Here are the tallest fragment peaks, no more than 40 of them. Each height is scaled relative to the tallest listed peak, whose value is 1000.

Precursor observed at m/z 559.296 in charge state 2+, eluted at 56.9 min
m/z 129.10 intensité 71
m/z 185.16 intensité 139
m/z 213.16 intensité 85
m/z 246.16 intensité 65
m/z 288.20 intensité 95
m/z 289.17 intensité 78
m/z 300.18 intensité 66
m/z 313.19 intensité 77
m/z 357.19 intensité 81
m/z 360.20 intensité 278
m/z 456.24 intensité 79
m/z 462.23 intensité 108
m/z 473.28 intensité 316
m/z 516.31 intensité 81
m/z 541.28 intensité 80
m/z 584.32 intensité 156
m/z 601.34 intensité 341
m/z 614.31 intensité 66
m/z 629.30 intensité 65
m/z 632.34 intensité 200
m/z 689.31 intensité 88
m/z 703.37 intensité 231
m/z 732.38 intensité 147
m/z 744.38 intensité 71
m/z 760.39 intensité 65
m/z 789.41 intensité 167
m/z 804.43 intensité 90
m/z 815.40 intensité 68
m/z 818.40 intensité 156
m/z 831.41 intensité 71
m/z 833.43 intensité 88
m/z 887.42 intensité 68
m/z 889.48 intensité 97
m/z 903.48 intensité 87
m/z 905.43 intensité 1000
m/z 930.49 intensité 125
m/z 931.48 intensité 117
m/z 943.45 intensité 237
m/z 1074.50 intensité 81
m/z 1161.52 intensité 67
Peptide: VLSDAGLSEAR (99%)
Formula: C46H80N14O18
Matched intensity: 38%
Bond coverage: 6 of 10
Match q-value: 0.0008
Neutral mass: 1116.577 Da
Residues the ladder does not order: V1-L2, G6-L7, S8-E9, A10-R11
Labelled peaks: a2 (185.16); b2 (213.16); y2 (246.16); y3-H2O (357.19); y4 (462.23); y6 (632.34); y7 (703.37); y8 (818.40); y9-H2O (887.42); y9 (905.43)

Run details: Protein cleavage by trypsin. MS instrument: TripleTOF 5600.